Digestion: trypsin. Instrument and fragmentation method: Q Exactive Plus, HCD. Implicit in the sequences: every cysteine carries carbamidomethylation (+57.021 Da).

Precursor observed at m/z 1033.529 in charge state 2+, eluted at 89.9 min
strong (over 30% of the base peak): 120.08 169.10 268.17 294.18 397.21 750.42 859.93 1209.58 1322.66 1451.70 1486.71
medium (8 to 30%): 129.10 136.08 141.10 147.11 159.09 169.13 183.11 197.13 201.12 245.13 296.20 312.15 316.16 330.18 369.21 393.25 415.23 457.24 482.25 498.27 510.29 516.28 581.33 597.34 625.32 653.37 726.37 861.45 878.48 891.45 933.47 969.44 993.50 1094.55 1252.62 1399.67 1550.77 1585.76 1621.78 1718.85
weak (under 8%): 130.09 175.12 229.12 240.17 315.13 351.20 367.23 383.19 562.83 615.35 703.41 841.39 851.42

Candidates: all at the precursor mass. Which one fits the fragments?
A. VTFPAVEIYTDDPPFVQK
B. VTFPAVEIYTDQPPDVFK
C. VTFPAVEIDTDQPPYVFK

It's C: VTFPAVEIDTDQPPYVFK. Count the b and y ions that match: 12 for A, 14 for B and 18 for C.

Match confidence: confident
Fragment matches:
immonium F: 120.08
y_1-H2O: 129.10
y_1-NH3: 130.09
immonium Y: 136.08
internal PA-CO: 141.10
y_1: 147.11
internal PA: 169.10
b_2-H2O: 183.11
b_2: 201.12
internal VE: 229.12
internal FP: 245.13
internal PAV: 268.17
y_2: 294.18
internal FPA: 316.16
b_3-H2O: 330.18
y_3: 393.25
internal PAVE: 397.21
internal FPAV: 415.23
internal PPYV: 457.24
b_5-H2O: 498.27
internal PAVEI: 510.29
b_5: 516.28
b_6-H2O: 597.34
b_6: 615.35
internal PAVEID: 625.32
y_5: 653.37
b_7-H2O: 726.37
y_6: 750.42
y_15-NH3^2+: 851.42
y_15^2+: 859.93
y_7-NH3: 861.45
y_7: 878.48
y_16^2+: 933.47
y_8: 993.50
y_9: 1094.55
y_10: 1209.58
y_11: 1322.66
y_12: 1451.70
y_13: 1550.77
y_15: 1718.85